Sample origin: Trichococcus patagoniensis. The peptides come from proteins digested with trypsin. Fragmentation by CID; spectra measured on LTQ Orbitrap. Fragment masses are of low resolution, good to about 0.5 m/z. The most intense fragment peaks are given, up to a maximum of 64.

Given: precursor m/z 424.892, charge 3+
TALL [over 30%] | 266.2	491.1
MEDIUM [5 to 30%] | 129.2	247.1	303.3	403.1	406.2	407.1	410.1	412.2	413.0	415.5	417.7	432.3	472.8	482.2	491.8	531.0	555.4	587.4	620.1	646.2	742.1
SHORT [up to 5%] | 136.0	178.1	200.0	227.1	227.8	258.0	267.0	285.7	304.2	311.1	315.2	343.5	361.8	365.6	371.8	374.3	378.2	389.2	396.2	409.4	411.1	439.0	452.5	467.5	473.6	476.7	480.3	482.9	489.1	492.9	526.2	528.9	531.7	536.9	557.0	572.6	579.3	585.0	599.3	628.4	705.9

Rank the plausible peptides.
YKFSTDVERK
How sure: 99%

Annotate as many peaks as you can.
| m/z | ion |
|---|---|
| 266.2 | y4++ |
| 303.3 | y2+ |
| 417.7 | y7++ |
| 432.3 | y3+ |
| 439.0 | b3+ |
| 491.1 | y8++ |
| 526.2 | b4+ |
| 555.4 | y9++ |
| 646.2 | y5+ |
| 742.1 | b6+ |

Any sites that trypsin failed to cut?
missed=2; after K2 and R9.

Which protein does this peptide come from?
Nucleotidyltransferase-like protein (C8U37_11127, A0A2T5IJF3), residues 138 to 147.

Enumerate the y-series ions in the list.
y2, y3, y4, y5, y7, y8 and y9.